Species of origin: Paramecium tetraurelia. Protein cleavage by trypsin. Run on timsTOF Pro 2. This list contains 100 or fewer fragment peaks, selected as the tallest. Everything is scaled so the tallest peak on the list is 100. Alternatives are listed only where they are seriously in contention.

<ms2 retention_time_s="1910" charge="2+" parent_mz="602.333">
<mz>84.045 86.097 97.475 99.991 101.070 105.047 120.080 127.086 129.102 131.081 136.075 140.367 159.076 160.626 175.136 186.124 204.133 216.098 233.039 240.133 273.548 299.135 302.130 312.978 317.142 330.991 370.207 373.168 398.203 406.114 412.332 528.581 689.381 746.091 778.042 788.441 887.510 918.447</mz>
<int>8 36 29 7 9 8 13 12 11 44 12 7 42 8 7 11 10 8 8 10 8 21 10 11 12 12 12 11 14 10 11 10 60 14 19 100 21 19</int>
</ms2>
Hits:
#1 SAGTVVATE[+57.0215]AIK: less likely
Measured neutral mass: 1202.651 Da
Marked peaks:
- 86.097: L/I immonium
- 129.102: y1-H2O
- 131.081: a2
- 159.076: b2
- 216.098: b3
- 299.135: b4-H2O
- 317.142: b4
- 398.203: b5-H2O
- 689.381: y6
- 788.441: y7
- 887.510: y8